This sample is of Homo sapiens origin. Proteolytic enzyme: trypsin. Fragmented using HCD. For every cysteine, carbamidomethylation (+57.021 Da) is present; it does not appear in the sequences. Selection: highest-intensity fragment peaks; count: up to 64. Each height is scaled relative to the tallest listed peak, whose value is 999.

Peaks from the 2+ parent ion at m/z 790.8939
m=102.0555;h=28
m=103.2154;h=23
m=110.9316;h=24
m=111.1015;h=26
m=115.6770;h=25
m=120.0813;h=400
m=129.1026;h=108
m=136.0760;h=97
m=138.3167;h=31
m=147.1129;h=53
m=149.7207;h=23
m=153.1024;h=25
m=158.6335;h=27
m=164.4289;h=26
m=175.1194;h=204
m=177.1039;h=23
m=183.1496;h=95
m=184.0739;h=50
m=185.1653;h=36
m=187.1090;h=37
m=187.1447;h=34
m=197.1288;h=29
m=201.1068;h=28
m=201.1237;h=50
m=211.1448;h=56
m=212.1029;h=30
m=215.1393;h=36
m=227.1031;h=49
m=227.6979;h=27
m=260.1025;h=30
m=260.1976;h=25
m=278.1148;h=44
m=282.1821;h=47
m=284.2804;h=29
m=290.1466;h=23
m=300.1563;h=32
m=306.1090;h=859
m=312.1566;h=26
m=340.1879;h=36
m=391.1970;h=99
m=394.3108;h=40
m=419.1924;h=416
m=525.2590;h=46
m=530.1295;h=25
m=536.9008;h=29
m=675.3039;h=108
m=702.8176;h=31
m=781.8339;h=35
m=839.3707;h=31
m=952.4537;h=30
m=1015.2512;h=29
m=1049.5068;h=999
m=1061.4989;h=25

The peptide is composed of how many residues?
Number of residues: 12.

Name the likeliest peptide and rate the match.
[Carbamyl]-DFLIPIAWYEDR (strong)

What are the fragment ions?
- immonium E, 102.0555
- immonium F, 120.0813
- immonium Y, 136.0760
- y1, 175.1194
- IP-CO internal, 183.1496
- IP internal, 211.1448
- a2, 278.1148
- PIA internal, 282.1821
- y2, 290.1466
- b2, 306.1090
- a3, 391.1970
- b3, 419.1924
- y8²⁺, 525.2590
- y6, 839.3707
- y7, 952.4537
- y8, 1049.5068

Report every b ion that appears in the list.
b2 and b3.

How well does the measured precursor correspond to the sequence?
Error in ppm: +3.9 (calculated m/z 790.8908).

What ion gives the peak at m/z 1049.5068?
The peak at m/z 1049.5068 is assigned to y8, which represents the last 8 residues (PIAWYEDR), charge 1+.

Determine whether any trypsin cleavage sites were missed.
No.